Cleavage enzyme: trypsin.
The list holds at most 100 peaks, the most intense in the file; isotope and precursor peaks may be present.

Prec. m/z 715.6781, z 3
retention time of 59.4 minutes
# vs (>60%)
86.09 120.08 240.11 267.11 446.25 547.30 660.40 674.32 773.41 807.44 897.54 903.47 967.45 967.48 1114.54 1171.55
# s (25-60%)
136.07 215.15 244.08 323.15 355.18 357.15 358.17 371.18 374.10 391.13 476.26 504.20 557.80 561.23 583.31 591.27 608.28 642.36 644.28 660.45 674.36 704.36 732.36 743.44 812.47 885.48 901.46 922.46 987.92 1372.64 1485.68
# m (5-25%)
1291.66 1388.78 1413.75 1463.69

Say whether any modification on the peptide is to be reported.
Yes (carbamidomethylation on C3, carbamidomethylation on C12 and oxidation on M13).

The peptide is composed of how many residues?
Peptide length = 19 residues.

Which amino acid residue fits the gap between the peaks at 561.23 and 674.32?
A gap of 113.09 fits leucine or isoleucine (L/I), residue mass 113.08.

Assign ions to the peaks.
446.25 y4 | 547.30 y5 +T | 660.40 y6 +I | 807.44 y7 +M(+15.99) | 967.45 y8 +C(+57.02) | 1114.54 y9 +F | 1171.55 y10 +G | 1372.64 y12 +SN | 987.92 y17++ | 561.23 b5 | 674.32 b6 +L | 773.41 b7 +V | 642.36 y6-H2O | 743.44 y7-CH4SO | 358.17 int VSNG | 391.13 int C(+57.02)ET | 120.08 immonium F

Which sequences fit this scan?
VAC(+57.02)ETLVSNGFC(+57.02)M(+15.99)ITGELK
Conf.: very high, 99%

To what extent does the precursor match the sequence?
m/z calculated: 715.6723. Resulting error: +8.0 ppm.